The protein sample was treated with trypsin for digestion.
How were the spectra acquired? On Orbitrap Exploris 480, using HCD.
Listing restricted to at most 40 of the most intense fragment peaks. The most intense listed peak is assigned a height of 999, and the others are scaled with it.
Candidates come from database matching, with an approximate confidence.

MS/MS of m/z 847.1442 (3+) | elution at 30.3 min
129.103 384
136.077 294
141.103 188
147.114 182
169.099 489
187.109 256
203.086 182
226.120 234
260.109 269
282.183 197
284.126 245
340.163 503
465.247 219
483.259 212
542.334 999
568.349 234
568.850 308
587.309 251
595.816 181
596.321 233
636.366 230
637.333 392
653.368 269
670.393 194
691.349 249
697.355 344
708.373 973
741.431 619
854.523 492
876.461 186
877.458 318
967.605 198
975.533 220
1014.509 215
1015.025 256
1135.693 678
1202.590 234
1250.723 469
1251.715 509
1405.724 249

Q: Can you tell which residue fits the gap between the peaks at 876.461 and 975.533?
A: The difference is 99.072, which corresponds to valine (V), residue mass 99.068.

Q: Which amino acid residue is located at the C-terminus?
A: Lysine, K.

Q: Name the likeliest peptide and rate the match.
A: PQNPSLAPAVNTVDPALIAQPAVQK (0.99)

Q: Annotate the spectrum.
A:
y1-H2O: 129.103
int(AP-CO): 141.103
y1: 147.114
int(AP): 169.099
b2: 226.120
int(LAP): 282.183
int(DPA): 284.126
b3: 340.163
int(PAVNT): 483.259
y5: 542.334
y11++: 568.349
y11++ 13C: 568.850
b6: 637.333
y6-NH3: 653.368
y6: 670.393
b7-NH3: 691.349
b7: 708.373
y7: 741.431
y8: 854.523
b9: 876.461
y9: 967.605
b10: 975.533
y11: 1135.693
y12: 1250.723

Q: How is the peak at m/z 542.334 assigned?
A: At m/z 542.334: y5, corresponding to the last 5 residues (PAVQK), charge 1+.

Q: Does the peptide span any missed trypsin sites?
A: No missed sites.

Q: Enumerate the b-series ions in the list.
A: b2, b3, b6, b7, b9 and b10.

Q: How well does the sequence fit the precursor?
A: The calculated m/z is 847.1341, so the error is +11.9 ppm.